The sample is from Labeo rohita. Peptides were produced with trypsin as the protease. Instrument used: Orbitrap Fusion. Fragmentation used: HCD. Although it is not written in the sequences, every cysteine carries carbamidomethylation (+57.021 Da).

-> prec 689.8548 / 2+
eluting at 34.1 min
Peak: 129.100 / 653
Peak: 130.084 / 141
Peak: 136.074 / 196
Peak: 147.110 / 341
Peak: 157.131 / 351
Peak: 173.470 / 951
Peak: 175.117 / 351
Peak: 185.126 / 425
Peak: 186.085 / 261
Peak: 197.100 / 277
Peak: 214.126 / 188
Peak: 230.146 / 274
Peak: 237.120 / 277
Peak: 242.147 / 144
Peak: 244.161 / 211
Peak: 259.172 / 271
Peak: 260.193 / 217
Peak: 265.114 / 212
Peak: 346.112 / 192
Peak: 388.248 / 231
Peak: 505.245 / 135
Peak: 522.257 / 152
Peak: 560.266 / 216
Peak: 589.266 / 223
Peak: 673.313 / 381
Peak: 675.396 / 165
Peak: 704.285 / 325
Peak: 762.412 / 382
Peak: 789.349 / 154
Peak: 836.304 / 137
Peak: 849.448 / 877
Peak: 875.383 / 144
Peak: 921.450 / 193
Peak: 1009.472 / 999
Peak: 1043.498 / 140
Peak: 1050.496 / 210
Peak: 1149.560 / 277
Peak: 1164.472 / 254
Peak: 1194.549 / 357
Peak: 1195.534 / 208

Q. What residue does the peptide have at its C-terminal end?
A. Lysine (K).

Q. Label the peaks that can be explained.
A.
147.110  y_1 +K
260.193  y_2 +I
388.248  y_3 +Q
675.396  y_6 +STV
849.448  y_8 +SS
505.245  y_9++ +C
185.126  b_2 +LA
242.147  b_3 +G
129.100  y_1-H2O
130.084  y_1-NH3
560.266  y_10-H2O++
589.266  y_11-NH3++
157.131  a_2

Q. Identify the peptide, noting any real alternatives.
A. LAGQCSSSTVQIK
How sure: almost certain, 99%

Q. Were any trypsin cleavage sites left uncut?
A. None.

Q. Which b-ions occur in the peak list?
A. b2 and b3.